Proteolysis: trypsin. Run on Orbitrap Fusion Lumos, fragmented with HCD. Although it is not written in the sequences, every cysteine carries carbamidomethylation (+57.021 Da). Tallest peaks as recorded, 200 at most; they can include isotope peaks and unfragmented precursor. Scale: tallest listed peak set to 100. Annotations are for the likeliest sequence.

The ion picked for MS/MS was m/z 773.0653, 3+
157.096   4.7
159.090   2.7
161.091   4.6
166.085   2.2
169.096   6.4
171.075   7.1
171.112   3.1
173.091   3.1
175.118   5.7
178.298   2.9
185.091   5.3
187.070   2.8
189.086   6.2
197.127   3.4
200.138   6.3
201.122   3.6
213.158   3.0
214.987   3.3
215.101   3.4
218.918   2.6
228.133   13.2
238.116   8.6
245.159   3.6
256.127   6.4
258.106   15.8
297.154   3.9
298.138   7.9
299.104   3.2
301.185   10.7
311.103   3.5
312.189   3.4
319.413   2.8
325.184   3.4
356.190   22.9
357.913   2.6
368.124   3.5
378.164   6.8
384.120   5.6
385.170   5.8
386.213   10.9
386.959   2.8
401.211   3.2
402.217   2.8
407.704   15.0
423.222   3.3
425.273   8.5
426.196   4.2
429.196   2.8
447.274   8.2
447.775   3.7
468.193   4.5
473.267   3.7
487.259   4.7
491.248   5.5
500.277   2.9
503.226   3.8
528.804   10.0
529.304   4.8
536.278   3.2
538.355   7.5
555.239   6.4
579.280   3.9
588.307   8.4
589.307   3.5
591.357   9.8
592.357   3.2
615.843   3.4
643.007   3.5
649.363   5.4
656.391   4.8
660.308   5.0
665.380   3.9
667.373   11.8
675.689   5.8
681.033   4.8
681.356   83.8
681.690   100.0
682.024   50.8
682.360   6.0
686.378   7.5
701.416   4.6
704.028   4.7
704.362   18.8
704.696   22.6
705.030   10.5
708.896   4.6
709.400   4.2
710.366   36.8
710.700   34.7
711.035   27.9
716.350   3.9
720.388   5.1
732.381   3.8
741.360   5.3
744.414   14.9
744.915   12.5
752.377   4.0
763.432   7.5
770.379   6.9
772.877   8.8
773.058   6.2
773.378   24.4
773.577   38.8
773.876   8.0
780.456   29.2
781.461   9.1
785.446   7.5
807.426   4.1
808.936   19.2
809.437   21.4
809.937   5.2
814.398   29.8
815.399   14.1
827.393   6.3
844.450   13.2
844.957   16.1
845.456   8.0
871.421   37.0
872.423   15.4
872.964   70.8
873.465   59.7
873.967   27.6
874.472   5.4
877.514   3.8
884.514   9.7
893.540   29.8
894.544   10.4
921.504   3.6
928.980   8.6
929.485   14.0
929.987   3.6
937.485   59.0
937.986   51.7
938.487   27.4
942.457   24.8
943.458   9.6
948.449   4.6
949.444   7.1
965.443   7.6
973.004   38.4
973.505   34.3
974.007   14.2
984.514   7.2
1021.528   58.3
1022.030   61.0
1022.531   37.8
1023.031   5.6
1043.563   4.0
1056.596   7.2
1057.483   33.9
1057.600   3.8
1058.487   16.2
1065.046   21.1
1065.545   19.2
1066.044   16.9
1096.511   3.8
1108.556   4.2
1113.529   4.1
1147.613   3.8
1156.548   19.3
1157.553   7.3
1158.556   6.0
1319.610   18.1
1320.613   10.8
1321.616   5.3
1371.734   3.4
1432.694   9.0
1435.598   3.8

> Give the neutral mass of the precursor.
Using (m/z − 1.00728) × 3, the mass is 2316.174 Da.

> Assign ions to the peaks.
- 161.091: a2
- 171.075: b2-H2O
- 175.118: y1
- 189.086: b2
- 238.116: int(SPA-H2O)
- 256.127: int(SPA)
- 258.106: b3-H2O
- 298.138: int(PAQ(deam))
- 385.170: int(SPAQ(deam))
- 426.196: b5-H2O
- 555.239: b6-H2O
- 591.357: y5
- 592.357: y5 M+1
- 615.843: y11(2+)
- 665.380: y12(2+)
- 681.356: y20(3+)
- 681.690: y20(3+) M+1
- 682.024: y20(3+) M+2
- 682.360: y20(3+) M+3
- 708.896: y13(2+)
- 709.400: y13(2+) M+1
- 710.366: y21(3+)
- 710.700: y21(3+) M+1
- 711.035: y21(3+) M+2
- 744.414: y14(2+)
- 744.915: y14(2+) M+1
- 773.058: parent(3+)
- 808.936: y15(2+)
- 809.437: y15(2+) M+1
- 809.937: y15(2+) M+2
- 844.450: y16(2+)
- 844.957: y16(2+) M+1
- 845.456: y16(2+) M+2
- 872.964: y17(2+)
- 873.465: y17(2+) M+1
- 873.967: y17(2+) M+2
- 874.472: y17(2+) M+3
- 928.980: y18-NH3(2+)
- 929.485: y18-NH3(2+) M+1
- 929.987: y18-NH3(2+) M+2
- 937.485: y18(2+)
- 937.986: y18(2+) M+1
- 938.487: y18(2+) M+2
- 973.004: y19(2+)
- 973.505: y19(2+) M+1
- 974.007: y19(2+) M+2
- 1021.528: y20(2+)
- 1022.030: y20(2+) M+1
- 1022.531: y20(2+) M+2
- 1023.031: y20(2+) M+3
- 1065.046: y21(2+)
- 1065.545: y21(2+) M+1
- 1066.044: y21(2+) M+2
- 1108.556: y22(2+)

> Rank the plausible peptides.
TSSPAQ(deam)GAEASVSALRPDLGFVR - 0.99